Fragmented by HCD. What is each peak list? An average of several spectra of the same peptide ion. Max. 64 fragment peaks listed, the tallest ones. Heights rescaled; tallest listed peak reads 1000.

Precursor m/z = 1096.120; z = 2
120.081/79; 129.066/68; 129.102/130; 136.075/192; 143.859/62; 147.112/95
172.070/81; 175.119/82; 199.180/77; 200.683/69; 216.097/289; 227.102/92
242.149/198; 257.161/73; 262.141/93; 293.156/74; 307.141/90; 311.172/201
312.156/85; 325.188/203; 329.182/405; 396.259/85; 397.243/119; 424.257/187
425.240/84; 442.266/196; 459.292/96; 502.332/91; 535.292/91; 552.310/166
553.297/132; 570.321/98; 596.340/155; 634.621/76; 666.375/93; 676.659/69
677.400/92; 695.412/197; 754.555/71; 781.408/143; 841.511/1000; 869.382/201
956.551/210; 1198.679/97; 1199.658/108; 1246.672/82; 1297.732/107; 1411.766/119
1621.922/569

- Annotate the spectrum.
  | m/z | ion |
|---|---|
| 147.112 | y1 +K |
| 502.332 | y4 +QKV |
| 841.511 | y7 +PEI |
| 956.551 | y8 +D |
| 1198.679 | y10 +EI |
| 1297.732 | y11 +V |
| 1411.766 | y12 +N |
| 1621.922 | y14 +PL |
| 216.097 | b2 +QS |
| 329.182 | b3 +L |
| 442.266 | b4 +L |
| 570.321 | b5 +Q |
| 129.102 | y1-H2O |
| 311.172 | b3-H2O |
| 312.156 | b3-NH3 |
| 424.257 | b4-H2O |
| 425.240 | b4-NH3 |
| 552.310 | b5-H2O |
| 553.297 | b5-NH3 |
| 227.102 | internal-PE |
| 242.149 | internal-LQ |
| 257.161 | internal-QK |
| 325.188 | internal-PLN |
| 596.340 | internal-PEIQK |
| 666.375 | internal-PLNVEI |
| 695.412 | internal-PEIQKV |

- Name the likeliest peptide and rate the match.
  QSLLQPLNVEIDPEIQKVK, 99%

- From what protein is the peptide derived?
  Keratin, type II cytoskeletal 1 (KRT1, P04264), residues 159 to 177.

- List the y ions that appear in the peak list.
  y1, y4, y7, y8, y10, y11, y12 and y14.